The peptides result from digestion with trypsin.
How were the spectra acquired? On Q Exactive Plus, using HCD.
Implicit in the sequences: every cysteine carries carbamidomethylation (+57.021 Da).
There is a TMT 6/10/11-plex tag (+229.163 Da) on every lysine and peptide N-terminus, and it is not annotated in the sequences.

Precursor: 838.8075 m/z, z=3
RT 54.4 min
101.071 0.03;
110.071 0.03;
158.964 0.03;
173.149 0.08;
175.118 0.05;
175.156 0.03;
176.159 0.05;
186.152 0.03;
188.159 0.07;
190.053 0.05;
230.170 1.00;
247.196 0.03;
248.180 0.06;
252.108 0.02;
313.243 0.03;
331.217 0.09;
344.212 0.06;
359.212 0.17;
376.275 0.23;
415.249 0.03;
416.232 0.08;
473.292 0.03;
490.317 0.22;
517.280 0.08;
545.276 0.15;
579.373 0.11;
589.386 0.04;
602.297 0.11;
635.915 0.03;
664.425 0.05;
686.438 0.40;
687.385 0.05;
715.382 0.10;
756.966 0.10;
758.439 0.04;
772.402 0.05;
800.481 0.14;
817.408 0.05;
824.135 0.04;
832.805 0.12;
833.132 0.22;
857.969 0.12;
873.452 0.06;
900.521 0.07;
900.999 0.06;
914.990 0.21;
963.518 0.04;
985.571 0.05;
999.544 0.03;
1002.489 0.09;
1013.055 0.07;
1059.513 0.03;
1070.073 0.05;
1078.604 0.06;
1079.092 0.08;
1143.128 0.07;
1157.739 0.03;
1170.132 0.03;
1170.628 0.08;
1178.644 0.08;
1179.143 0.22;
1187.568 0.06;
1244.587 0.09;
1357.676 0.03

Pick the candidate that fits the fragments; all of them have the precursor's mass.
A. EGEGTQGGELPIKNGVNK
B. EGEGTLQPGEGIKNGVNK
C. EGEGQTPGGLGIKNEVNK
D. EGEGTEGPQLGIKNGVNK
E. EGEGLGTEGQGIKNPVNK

E - EGEGLGTEGQGIKNPVNK. The b and y ion matches total 14 for A, 12 for B, 12 for C, 12 for D and 30 for E.

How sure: 99%
Annotation:
cleaved tag: 230.170
y4: 686.438
y1: 376.275
y2: 490.317
prec-17^3+: 833.132
b14^2+: 914.990
b1: 359.212
b3: 545.276
y5: 800.481
b13^2+: 857.969
prec-18^3+: 832.805
y6^2+: 579.373
b4: 602.297
y10^2+: 756.966
b5: 715.382
a1: 331.217
b11: 1244.587
b8: 1002.489
a3: 517.280
b2: 416.232
y13^2+: 900.521
b16^2+: 1013.055
b7: 873.452
b10: 1187.568
y17^2+: 1078.604
y8^2+: 664.425
a5: 687.385
b17^2+: 1070.073
y15^2+: 985.571
b6: 772.402
y3: 589.386
b15^2+: 963.518
b9: 1059.513
y2-17: 473.292
y7^2+: 635.915
b12: 1357.676
y6: 1157.739
imm. Q: 101.071